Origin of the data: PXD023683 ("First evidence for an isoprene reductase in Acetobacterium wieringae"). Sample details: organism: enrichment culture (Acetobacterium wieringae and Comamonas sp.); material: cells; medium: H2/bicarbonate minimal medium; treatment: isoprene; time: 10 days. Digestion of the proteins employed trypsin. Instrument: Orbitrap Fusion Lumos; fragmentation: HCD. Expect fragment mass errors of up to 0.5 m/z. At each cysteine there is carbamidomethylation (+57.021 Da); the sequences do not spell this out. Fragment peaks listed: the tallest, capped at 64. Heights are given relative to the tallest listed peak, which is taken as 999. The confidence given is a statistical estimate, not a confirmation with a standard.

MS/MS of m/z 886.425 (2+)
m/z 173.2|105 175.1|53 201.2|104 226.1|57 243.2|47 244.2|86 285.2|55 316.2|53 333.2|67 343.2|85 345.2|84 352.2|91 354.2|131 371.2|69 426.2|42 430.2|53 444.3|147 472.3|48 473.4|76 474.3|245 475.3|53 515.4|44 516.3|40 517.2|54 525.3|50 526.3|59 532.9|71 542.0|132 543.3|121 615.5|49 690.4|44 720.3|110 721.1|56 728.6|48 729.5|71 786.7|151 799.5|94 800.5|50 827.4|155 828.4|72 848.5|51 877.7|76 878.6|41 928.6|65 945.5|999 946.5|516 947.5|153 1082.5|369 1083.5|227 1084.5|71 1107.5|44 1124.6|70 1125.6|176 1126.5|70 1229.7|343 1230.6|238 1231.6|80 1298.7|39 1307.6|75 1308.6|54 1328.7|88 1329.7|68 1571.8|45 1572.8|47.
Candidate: TVDQVFHPQMDEGLR
Probability correct: 99%
Backbone bonds with an ion: 11 of 14
Residues whose order the peaks leave open: T1-V2, M10-D11, G13-L14
Fragment annotation:
ion	m/z
a2	173.2
y1	175.1
b2	201.2
b3	316.2
y3	345.2
b4-H2O	426.2
b4	444.3
y8++	473.4
y4	474.3
y4 isotope	475.3
a5	515.4
b5-H2O	525.3
b5-NH3	526.3
y9++	542.0
b5	543.3
y10++	615.5
b6	690.4
y6	720.3
y13++	786.7
a7 or b14++	799.5
b7	827.4
b7 isotope	828.4
y7	848.5
prec-H2O++	877.7
y8-NH3	928.6
y8	945.5
y8 isotope	946.5
y9	1082.5
y9 isotope	1083.5
y10	1229.7
y10 isotope	1230.6
b11	1298.7
y11	1328.7
y11 isotope	1329.7
y13	1571.8
y13 isotope	1572.8